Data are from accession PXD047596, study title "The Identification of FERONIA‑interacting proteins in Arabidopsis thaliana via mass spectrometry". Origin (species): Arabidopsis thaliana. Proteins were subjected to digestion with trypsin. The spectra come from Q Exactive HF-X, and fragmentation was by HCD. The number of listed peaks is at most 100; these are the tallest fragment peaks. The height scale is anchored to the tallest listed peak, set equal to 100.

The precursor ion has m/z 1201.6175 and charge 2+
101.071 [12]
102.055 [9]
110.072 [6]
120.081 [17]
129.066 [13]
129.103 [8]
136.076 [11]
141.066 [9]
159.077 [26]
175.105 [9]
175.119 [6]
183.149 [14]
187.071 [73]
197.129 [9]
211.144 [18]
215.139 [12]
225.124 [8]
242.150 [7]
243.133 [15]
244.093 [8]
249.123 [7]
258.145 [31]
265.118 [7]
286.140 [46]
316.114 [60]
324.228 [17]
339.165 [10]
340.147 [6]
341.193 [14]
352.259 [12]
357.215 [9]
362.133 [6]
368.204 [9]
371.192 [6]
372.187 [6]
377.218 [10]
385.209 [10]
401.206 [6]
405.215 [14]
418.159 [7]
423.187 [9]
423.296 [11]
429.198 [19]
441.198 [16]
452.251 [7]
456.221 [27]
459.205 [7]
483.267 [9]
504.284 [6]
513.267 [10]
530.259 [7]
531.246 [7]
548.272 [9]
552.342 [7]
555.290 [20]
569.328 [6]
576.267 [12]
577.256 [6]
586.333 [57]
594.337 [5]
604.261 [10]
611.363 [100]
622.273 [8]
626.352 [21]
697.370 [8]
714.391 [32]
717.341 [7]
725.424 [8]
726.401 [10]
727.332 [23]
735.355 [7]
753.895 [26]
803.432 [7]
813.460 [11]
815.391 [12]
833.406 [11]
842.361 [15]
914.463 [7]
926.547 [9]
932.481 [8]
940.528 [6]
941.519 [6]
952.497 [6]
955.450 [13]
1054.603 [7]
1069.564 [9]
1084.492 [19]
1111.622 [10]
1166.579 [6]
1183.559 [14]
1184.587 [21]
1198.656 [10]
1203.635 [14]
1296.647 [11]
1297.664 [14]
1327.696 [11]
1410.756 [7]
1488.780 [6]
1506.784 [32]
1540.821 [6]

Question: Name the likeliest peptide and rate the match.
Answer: ELDTYLQELLDETLDPNRPK
Reliability: 90%
Alternative assignments: none in contention

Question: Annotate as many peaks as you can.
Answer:
101.071 imm(Q)
102.055 a1
129.103 y1-H2O
136.076 imm(Y)
215.139 a2
225.124 b2-H2O
243.133 b2
340.147 b3-H2O
368.204 PNR internal
371.192 LQE internal
405.215 YLQ internal
441.198 b4-H2O
459.205 b4
594.337 y5-NH3
604.261 b5-H2O
611.363 y5
622.273 b5
697.370 y12-NH3 2+
717.341 b6-H2O
735.355 b6
940.528 y8
1069.564 y9
1166.579 y10-H2O
1184.587 y10
1297.664 y11
1410.756 y12

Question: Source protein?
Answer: Cytochrome P450 83B1 (CYP83B1, O65782), residues 242 to 261; the same sequence is also encoded elsewhere (other genes: 1).

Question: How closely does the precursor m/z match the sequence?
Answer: The computed m/z is 1201.6079; the error is therefore +8.0 ppm.

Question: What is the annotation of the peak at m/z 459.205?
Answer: m/z 459.205 is identified as b4, representing the first 4 residues (ELDT), charge 1+.

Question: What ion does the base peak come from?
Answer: It is y5 at m/z 611.363: the last 5 residues (PNRPK), charge 1+.